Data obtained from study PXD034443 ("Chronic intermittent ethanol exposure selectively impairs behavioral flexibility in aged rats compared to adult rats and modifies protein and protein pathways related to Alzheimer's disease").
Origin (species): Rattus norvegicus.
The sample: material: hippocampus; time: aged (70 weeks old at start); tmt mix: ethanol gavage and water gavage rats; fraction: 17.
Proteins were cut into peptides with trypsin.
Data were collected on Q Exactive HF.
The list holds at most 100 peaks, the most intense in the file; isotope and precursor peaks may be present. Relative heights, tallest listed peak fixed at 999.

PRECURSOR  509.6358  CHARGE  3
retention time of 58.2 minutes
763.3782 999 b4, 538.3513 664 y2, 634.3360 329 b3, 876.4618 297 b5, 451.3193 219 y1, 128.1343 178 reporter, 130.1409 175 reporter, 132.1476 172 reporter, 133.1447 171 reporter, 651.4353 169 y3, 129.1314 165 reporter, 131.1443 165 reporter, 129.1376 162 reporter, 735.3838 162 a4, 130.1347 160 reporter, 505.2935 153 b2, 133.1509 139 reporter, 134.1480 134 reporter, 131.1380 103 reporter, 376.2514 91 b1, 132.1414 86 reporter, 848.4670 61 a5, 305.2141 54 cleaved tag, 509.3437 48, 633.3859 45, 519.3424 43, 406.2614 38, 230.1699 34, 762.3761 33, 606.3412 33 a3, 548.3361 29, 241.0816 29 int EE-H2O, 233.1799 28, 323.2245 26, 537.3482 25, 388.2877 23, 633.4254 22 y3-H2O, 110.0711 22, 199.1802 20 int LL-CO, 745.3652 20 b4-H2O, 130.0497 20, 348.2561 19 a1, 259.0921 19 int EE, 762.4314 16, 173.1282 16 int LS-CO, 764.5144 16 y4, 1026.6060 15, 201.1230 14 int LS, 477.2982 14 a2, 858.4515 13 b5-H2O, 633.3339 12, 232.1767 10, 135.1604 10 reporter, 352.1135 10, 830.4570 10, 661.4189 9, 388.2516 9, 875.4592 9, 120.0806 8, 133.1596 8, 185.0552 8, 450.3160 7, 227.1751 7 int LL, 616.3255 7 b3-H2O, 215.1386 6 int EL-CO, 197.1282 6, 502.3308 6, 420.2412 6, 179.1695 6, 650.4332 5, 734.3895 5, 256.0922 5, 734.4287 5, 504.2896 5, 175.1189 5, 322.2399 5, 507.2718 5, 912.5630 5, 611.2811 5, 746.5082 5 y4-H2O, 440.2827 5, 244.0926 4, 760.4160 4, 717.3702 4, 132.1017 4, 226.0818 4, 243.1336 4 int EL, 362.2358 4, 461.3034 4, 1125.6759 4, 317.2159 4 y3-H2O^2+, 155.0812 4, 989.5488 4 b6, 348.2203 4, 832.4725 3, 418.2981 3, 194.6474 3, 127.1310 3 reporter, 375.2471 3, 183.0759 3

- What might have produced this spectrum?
  [TMTpro]-AEEELLSK[TMTpro]
Confidence: 99%

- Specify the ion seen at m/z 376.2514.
  Identity of m/z 376.2514: b1 - the first residue (A), charge 1+.

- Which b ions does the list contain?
  b1, b2, b3, b4, b5 and b6.

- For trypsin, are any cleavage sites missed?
  No missed sites.

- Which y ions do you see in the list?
  y1, y2, y3 and y4.